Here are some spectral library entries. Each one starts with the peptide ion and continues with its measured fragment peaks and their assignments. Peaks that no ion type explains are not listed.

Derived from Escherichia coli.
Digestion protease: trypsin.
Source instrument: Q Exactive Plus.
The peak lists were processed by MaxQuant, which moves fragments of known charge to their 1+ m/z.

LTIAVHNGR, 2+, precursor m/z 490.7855
157.133 / 19 internal-IA-CO; 175.119 / 79 y1+; 185.129 / 30 internal-IA; 187.144 / 253 a2+; 197.129 / 101 b2-H2O+; 215.139 / 281 b2+;
242.124 / 83 y4++; 286.177 / 38 internal-TIA; 291.661 / 47 y5++; 310.213 / 127 b3-H2O+; 328.222 / 22 b3+; 346.183 / 93 y3+;
399.260 / 59 b4+; 434.243 / 213 y8++; 483.242 / 431 y4+; 582.312 / 393 y5+; 653.347 / 1000 y6+; 766.431 / 897 y7+;
867.475 / 98 y8+
Conf.: almost certain

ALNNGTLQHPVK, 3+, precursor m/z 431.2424
110.072 / 56 H immonium; 129.102 / 58 y1-H2O+; 130.086 / 69 y1-NH3+; 147.113 / 130 y1+; 157.134 / 1000 a2+; 169.134 / 28 internal-PV-CO;
185.129 / 242 b2+; 197.128 / 27 internal-PV; 228.134 / 30 internal-LN; 229.093 / 102 internal-NN; 343.234 / 366 y3+; 462.283 / 51 y4-H2O+;
480.299 / 131 y4+; 488.764 / 29 y9-NH3++; 608.350 / 78 y5+; 721.440 / 211 y6+; 822.487 / 114 y7+; 879.501 / 339 y8+;
993.547 / 90 y9+; 1090.567 / 301 y10-NH3+; 1107.588 / 143 y10+
Conf.: almost certain

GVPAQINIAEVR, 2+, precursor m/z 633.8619
101.071 / 31 Q immonium; 129.102 / 91 a2+; 141.102 / 65 internal-PA-CO; 169.097 / 93 internal-PA; 175.119 / 68 y1+; 274.187 / 58 y2+;
297.156 / 151 internal-PAQ; 410.239 / 36 internal-PAQI; 474.266 / 90 y4+; 587.351 / 41 y5+; 701.394 / 180 y6+; 814.479 / 183 y7+;
924.526 / 45 y8-H2O+; 925.505 / 20 y8-NH3+; 942.536 / 164 y8+; 1013.573 / 98 y9+; 1093.599 / 66 y10-NH3+; 1110.626 / 1000 y10+
Conf.: almost certain

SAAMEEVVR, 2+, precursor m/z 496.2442
104.053 / 54 M immonium; 131.082 / 775 a2+; 159.077 / 826 b2+; 175.119 / 264 y1+; 230.114 / 473 b3+; 274.188 / 75 y2+;
373.254 / 47 y3+; 381.695 / 47 y6++; 502.297 / 129 y4+; 631.342 / 858 y5+; 762.378 / 614 y6+; 833.421 / 1000 y7+
Conf.: highly likely